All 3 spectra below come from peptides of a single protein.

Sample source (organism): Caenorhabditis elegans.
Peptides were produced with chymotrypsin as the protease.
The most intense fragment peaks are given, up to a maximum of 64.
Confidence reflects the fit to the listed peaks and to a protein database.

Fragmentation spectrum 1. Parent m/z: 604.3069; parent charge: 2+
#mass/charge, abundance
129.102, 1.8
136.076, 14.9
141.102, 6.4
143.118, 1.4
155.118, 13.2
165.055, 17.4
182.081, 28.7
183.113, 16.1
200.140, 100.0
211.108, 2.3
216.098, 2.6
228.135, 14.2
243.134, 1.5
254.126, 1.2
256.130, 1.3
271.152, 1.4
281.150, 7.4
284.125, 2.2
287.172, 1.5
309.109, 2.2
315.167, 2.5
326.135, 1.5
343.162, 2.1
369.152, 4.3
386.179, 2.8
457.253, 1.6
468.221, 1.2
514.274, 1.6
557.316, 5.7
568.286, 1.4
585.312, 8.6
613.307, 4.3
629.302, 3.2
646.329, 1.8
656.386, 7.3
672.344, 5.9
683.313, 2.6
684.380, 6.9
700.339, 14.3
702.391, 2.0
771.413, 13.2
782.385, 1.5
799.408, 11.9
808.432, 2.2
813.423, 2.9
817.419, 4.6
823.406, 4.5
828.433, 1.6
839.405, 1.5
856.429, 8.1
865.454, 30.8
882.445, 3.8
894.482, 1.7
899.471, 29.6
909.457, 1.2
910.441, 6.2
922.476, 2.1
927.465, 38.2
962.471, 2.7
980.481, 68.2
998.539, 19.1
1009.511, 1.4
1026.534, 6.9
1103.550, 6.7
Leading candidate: NIDGGRVSGAVY, confident, 98%
Labelled peaks: 136.076 -> imm. Y, 182.081 -> y1+, 200.140 -> a2+, 211.108 -> b2-NH3+, 216.098 -> internal-SGA, 228.135 -> b2+, 271.152 -> internal-GGR, 281.150 -> y2+, 315.167 -> a3+, 326.135 -> b3-NH3+, 343.162 -> b3+, 386.179 -> internal-DGGR, 585.312 -> a6+, 613.307 -> b6+, 771.413 -> a8+, 782.385 -> b8-NH3+, 799.408 -> b8+, 808.432 -> y8+, 828.433 -> a9+, 839.405 -> b9-NH3+, 856.429 -> b9+, 865.454 -> y9+, 899.471 -> a10+, 909.457 -> b10-H2O+, 910.441 -> b10-NH3+, 927.465 -> b10+, 962.471 -> y10-H2O+, 980.481 -> y10+, 998.539 -> a11+, 1009.511 -> b11-NH3+, 1026.534 -> b11+

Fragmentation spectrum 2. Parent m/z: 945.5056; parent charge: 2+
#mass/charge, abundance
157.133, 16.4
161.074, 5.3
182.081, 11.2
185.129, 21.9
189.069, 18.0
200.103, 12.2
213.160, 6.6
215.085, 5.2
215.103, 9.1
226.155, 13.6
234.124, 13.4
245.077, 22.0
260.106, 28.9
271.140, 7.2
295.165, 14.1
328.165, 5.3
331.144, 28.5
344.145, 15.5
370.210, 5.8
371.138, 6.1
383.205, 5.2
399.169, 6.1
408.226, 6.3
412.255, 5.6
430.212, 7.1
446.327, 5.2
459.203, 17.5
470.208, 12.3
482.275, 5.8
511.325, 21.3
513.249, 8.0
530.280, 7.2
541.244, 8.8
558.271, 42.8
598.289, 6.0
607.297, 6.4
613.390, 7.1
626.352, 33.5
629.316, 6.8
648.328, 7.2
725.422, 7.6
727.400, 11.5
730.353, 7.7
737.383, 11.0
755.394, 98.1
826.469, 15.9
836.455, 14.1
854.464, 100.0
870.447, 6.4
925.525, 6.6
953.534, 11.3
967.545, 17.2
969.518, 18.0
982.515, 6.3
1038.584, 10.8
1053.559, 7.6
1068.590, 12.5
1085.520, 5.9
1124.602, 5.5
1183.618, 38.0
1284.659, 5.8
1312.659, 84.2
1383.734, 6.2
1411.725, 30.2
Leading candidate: GMAAQVPKSVVDEVIALY, confident, 99%
Labelled peaks: 161.074 -> a2+, 182.081 -> y1+, 189.069 -> b2+, 260.106 -> b3+, 271.140 -> internal-AAQ, 295.165 -> y2+, 331.144 -> b4+, 344.145 -> internal-VDE, 370.210 -> internal-AAQV, 412.255 -> internal-VPKS, 459.203 -> b5+, 511.325 -> internal-PKSVV, 541.244 -> b6-NH3+, 558.271 -> b6+, 626.352 -> internal-PKSVVD, 870.447 -> b9+, 969.518 -> b10+, 1068.590 -> b11+, 1183.618 -> b12+, 1284.659 -> a13+, 1312.659 -> b13+, 1383.734 -> a14+, 1411.725 -> b14+

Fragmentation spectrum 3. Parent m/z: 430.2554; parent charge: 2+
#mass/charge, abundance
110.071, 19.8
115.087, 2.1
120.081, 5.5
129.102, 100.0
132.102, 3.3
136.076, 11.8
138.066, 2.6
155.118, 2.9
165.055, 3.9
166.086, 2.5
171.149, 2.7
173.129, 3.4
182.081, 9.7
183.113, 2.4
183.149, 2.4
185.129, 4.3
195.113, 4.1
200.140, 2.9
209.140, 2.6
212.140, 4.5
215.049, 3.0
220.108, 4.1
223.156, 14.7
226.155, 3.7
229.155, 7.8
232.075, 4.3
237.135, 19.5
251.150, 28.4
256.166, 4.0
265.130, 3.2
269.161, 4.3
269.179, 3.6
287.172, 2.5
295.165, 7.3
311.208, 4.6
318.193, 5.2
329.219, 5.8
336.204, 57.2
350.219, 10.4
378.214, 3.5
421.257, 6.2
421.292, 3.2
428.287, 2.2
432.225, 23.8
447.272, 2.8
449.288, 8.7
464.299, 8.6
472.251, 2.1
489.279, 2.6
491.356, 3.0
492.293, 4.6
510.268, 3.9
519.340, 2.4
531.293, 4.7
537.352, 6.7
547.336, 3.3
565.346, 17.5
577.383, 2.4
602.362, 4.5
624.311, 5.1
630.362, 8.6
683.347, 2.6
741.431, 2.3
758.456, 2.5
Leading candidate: TKVVHLY, confident, 99%
Labelled peaks: 110.071 -> imm. H, 136.076 -> imm. Y, 182.081 -> y1+, 212.140 -> b2-H2O+, 295.165 -> y2+, 311.208 -> b3-H2O+, 329.219 -> b3+, 336.204 -> internal-VVH, 350.219 -> internal-VHL, 428.287 -> b4+, 432.225 -> y3+, 449.288 -> internal-VVHL, 464.299 -> internal-KVVH, 531.293 -> y4+, 537.352 -> a5+, 547.336 -> b5-H2O+, 565.346 -> b5+, 630.362 -> y5+, 741.431 -> y6-NH3+, 758.456 -> y6+

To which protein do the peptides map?
Sphingosine-1-phosphate lyase (spl-1, Q9Y194).

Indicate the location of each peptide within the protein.
TKVVHLY (46-52), NIDGGRVSGAVY (133-144), GMAAQVPKSVVDEVIALY (522-539).

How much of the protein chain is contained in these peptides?
Coverage by residue: 37 of 552 (7%).